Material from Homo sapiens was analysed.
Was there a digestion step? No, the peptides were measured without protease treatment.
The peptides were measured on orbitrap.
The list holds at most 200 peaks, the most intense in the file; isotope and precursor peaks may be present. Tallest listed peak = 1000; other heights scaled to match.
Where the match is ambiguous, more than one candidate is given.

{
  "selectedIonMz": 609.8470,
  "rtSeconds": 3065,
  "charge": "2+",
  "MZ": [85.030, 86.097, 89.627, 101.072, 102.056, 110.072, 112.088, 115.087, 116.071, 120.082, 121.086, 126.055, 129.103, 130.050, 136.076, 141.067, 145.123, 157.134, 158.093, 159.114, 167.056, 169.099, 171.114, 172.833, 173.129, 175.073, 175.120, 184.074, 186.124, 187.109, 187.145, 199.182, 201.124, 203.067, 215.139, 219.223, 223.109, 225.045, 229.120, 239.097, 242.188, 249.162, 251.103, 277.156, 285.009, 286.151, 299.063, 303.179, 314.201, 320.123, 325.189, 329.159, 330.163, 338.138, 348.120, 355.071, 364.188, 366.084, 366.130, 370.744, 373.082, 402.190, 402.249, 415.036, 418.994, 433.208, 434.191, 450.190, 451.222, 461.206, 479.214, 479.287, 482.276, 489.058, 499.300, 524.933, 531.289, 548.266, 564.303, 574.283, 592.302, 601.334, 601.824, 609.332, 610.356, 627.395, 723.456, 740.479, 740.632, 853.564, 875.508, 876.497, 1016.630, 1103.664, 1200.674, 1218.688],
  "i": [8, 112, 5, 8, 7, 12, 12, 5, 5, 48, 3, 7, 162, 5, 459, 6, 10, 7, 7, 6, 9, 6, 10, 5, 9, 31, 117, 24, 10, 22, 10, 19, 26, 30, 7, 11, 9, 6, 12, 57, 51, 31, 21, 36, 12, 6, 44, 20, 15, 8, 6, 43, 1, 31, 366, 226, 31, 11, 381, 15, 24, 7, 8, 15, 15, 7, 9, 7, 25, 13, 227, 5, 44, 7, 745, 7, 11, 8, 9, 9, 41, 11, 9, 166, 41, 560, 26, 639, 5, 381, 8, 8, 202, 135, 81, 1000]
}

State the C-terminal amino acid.
It is arginine (R).

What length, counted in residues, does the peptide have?
Peptide length = 10 residues.

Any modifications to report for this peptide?
No modifications to list.

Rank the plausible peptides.
DSYLLKPVQR (99%)

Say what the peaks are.
- precursor, 1218.688
- y4, 499.300
- y6, 740.479
- y5, 627.395
- imm. Y, 136.076
- b3, 366.130
- y7, 853.564
- b3-H2O, 348.120
- b4, 479.214
- y8, 1016.630
- y9, 1103.664
- y1, 175.120
- imm. L/I, 86.097
- LK internal, 242.188
- y4-NH3, 482.276
- b5, 592.302
- YL internal, 277.156
- SYL internal, 364.188
- a2, 175.073
- a3, 338.138
- YL-CO internal, 249.162
- b2, 203.067
- y6-NH3, 723.456
- a4, 451.222
- SY internal, 251.103
- y2, 303.179
- y6++, 370.744
- y5++, 314.201
- b4-H2O, 461.206
- imm. R-NH3, 112.088
- precursor-NH3++, 601.334
- SY-CO internal, 223.109
- a5, 564.303
- b5-H2O, 574.283
- y3, 402.249
- imm. Q, 101.072
- y1-NH3, 158.093
- PVQ internal, 325.189
- y2-NH3, 286.151

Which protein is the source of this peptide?
Guanine nucleotide exchange factor DBS (MCF2L, O15068), residues 761 to 770 (other genes whose proteins hold it: 1).